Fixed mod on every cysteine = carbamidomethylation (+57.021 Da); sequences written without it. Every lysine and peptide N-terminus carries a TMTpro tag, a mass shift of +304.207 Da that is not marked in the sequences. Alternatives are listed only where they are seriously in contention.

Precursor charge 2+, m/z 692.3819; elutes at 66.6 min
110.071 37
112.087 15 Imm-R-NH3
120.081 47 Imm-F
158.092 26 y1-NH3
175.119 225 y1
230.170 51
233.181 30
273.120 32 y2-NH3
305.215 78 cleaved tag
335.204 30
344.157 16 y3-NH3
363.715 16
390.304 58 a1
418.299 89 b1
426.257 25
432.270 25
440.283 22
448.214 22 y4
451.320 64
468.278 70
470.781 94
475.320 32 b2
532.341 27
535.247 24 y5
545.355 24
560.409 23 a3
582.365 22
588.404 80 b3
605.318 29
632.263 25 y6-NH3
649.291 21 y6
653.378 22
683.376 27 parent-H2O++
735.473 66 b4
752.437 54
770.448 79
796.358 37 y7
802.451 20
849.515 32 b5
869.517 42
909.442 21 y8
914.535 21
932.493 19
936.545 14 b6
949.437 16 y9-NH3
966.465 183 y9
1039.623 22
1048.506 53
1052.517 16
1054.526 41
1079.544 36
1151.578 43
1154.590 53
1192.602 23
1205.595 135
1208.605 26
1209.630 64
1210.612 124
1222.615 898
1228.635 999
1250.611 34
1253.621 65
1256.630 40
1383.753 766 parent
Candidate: IGLFNSSADR (high, 99%)
Formula: C54[13C]7H99N15[15N]2O19
Calculated mass: 1382.7479 Da
Share of listed intensity explained: 36%
Species: Rattus norvegicus
Stretches of unproven order: S7-D9

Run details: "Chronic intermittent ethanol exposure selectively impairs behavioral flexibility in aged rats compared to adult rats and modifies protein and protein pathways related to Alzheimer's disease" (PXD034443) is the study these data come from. Sample species: Rattus norvegicus. Conditions of this sample: material: hippocampus; time: young adult (8 weeks old at start); tmt mix: ethanol gavage and water gavage rats; fraction: 12. Digestion enzyme: trypsin. The mass spectrometer used for acquisition was Q Exactive HF.